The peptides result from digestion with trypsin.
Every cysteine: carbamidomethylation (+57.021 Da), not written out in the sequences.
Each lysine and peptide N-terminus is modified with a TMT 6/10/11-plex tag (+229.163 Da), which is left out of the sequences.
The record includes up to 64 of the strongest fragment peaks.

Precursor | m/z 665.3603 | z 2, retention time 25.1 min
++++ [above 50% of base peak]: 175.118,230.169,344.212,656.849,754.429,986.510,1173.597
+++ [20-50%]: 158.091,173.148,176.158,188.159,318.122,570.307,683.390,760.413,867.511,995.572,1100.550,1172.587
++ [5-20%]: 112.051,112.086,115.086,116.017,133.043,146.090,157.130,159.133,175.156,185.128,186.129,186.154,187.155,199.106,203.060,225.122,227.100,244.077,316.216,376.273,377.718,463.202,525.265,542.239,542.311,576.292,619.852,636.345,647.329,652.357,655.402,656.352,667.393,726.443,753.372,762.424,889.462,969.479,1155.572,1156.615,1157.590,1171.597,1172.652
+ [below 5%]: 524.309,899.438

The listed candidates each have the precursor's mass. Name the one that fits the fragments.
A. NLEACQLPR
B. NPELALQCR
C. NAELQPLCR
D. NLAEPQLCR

Option: B; peptide: NPELALQCR. The b and y ion matches total 3 for A, 13 for B, 4 for C and 6 for D.

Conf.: confident, 99%
What each peak is:
* 112.086 = immonium R-NH3
* 133.043 = immonium C(cam)
* 158.091 = y1-NH3
* 175.118 = y1
* 185.128 = int LA
* 230.169 = cleaved tag
* 316.216 = a1
* 318.122 = y2-NH3
* 344.212 = b1
* 463.202 = y3
* 524.309 = int PELAL
* 542.311 = a3
* 570.307 = b3
* 576.292 = y4
* 647.329 = y5
* 656.352 = p-H2O++
* 656.849 = p-NH3++
* 683.390 = b4
* 754.429 = b5
* 760.413 = y6
* 867.511 = b6
* 889.462 = y7
* 969.479 = y8-NH3
* 986.510 = y8
* 995.572 = b7